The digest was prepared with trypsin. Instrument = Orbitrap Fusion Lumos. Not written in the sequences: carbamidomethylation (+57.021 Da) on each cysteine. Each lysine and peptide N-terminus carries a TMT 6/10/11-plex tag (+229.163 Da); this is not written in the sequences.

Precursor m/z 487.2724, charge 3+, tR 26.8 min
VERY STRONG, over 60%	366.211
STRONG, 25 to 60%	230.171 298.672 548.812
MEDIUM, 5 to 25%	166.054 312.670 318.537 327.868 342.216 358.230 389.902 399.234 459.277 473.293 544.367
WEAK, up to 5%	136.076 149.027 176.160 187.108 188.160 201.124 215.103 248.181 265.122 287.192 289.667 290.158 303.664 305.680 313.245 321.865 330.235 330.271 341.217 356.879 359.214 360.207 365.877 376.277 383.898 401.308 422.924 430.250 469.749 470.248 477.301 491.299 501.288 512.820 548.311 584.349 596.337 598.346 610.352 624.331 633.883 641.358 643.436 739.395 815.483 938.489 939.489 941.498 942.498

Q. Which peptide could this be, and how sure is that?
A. {"QEHKDVVM(ox)": "99%"}

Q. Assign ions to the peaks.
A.
166.054 → y1
265.122 → y2
358.230 → b1
624.331 → b3
312.670 → b3²⁺
491.299 → b4²⁺
548.812 → b5²⁺
598.346 → b6²⁺
201.124 → y2-CH4SO
470.248 → b2-NH3
303.664 → b3-H2O²⁺
330.235 → a1
459.277 → a2
596.337 → a3
610.352 → int. HKD
739.395 → int. EHKD
230.171 → cleaved tag

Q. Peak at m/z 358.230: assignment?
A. The signal at m/z 358.230 is annotated b1: the first residue (Q), charge 1+.

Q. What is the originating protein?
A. Glial fibrillary acidic protein (Gfap, P03995), residues 423 to 430.